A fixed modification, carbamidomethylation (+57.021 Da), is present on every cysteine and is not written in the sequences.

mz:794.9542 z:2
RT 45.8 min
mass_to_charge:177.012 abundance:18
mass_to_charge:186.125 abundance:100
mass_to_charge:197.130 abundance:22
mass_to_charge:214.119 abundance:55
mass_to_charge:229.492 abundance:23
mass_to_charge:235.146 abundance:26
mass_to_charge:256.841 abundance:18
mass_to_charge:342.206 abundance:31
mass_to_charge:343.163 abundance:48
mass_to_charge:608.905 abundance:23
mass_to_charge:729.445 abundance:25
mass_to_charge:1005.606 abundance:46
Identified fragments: 729.445 [y6], 1005.606 [y8 +YI], 214.119 [b2 +NV], 343.163 [b3 +E], 186.125 [a2]
Putative IDs:
  NVELQYIIDILQK (90%)
Elemental formula: C73H121N17O22; Calculated mass: 1587.8872 Da; Precursor mass error: +4.2 ppm; Share of listed intensity explained: 63%; Measured neutral mass: 1587.894 Da

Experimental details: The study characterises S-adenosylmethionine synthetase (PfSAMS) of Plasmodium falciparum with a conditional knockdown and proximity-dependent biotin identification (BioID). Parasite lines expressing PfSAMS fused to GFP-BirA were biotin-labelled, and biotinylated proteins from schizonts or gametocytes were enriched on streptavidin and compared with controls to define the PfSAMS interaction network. Recorded for this sample: organism: Plasmodium falciparum; strain: NF54; extract: streptavidin pull-down of biotinylated proteins; method: nanoLC-MS/MS Orbitrap Exploris 480 DDA positive mode. Cleavage enzyme: trypsin. Ions fragmented via HCD.